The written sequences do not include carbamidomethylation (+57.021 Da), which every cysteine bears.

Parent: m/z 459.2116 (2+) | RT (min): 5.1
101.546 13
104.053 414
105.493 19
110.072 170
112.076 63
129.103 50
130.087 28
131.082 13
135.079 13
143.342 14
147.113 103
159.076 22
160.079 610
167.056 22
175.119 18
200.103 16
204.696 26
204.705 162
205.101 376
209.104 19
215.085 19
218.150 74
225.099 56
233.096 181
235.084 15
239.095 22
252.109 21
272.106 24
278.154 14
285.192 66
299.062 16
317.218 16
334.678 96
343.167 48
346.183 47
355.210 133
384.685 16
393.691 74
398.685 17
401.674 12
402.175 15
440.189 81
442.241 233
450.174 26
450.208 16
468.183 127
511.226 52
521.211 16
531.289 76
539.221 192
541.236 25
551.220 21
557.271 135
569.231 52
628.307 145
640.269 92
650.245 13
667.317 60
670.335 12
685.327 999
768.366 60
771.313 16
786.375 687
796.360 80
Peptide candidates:
* MTGADSHAK | 0.99
Taxon: Homo sapiens; Measured neutral mass: 916.409 Da; Residues the ladder does not order: none
Ions assigned: 147.113 [y1], 218.150 [y2], 355.210 [y3], 442.241 [y4], 557.271 [y5], 628.307 [y6], 685.327 [y7], 343.167 [y7^2], 786.375 [y8], 393.691 [y8^2], 233.096 [b2], 771.313 [b8], 129.103 [y1-H2O], 130.087 [y1-NH3], 667.317 [y7-H2O], 768.366 [y8-H2O], 384.685 [y8-H2O^2], 215.085 [b2-H2O], 272.106 [b3-H2O], 205.101 [a2], 450.208 [p-H2O^2], 131.082 [internal-TG-CO], 159.076 [internal-TG], 209.104 [internal-HA], 225.099 [internal-SH], 104.053 [imm. M], 110.072 [imm. H]

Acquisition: The sample analysed here came from Homo sapiens. Sample conditions: material: saliva; clinical group: healthy. The method of fragmentation was HCD.